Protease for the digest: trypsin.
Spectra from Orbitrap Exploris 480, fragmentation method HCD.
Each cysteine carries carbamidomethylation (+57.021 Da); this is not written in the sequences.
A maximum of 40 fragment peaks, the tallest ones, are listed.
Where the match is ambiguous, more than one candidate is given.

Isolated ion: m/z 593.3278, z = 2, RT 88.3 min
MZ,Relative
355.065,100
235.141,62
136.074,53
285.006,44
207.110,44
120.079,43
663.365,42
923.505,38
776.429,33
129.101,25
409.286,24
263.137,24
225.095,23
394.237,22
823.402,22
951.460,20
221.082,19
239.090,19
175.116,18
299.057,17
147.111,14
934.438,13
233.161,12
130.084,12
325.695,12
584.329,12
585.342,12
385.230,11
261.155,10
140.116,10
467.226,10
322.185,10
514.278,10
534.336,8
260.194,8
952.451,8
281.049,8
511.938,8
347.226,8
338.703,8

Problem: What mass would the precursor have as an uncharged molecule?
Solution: The neutral mass is 1184.641 Da, from (m/z − 1.00728) × 2.

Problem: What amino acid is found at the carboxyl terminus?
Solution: That is lysine (K).

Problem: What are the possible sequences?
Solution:
1) YVFLAASSSLK | very strong

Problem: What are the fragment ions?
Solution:
F immonium 120.079
y1-H2O 129.101
y1-NH3 130.084
Y immonium 136.074
y1 147.111
a2 235.141
y2 260.194
y5++ 261.155
b2 263.137
y3 347.226
prec-H2O++ 584.329
y7 663.365
y9 923.505

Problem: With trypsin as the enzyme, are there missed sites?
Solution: Missed sites: 0.

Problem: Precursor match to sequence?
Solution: Since the calculated m/z is 593.3293, the error works out to -2.6 ppm.

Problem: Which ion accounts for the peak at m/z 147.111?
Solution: The signal at m/z 147.111 is annotated y1: the last residue (K), charge 1+.

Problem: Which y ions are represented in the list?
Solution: y1, y2, y3, y5, y7 and y9.